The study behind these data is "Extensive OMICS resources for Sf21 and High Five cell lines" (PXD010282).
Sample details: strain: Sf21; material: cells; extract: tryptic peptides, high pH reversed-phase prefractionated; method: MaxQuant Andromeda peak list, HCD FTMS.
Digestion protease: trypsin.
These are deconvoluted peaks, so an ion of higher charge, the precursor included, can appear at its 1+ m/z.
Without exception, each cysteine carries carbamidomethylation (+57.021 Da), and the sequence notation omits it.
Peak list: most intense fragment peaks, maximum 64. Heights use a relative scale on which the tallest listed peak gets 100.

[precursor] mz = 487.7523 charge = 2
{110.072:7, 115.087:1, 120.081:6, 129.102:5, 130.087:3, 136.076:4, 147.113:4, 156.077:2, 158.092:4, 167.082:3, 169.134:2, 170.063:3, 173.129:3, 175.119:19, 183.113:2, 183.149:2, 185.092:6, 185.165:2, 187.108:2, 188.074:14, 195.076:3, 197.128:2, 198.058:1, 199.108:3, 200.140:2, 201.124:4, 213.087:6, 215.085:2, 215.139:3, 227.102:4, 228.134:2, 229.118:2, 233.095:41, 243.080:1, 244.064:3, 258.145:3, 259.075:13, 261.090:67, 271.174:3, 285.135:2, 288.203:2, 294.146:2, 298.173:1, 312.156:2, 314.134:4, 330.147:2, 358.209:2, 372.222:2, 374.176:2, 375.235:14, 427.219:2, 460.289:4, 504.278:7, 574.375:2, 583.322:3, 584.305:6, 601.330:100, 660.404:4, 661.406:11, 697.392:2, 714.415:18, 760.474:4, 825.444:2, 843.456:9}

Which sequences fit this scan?
MEIPESLR, 99%

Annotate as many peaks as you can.
y1 (175.12) | y2 (288.20) | y3 (375.24) | y4 (504.28) | y5 (601.33) | y6 (714.42) | y7 (843.46) | b2 (261.09) | b3 (374.18) | y1-NH3 (158.09) | y2-NH3 (271.17) | y3-NH3 (358.21) | y5-H2O (583.32) | y5-NH3 (584.31) | y6-NH3 (697.39) | y7-H2O (825.44) | b2-H2O (243.08) | a2 (233.10) | int. SL-CO (173.13) | int. SL-H2O (183.11) | int. PE-CO (199.11) | int. SL (201.12) | int. PE (227.10) | int. PES (314.13) | int. IPES (427.22)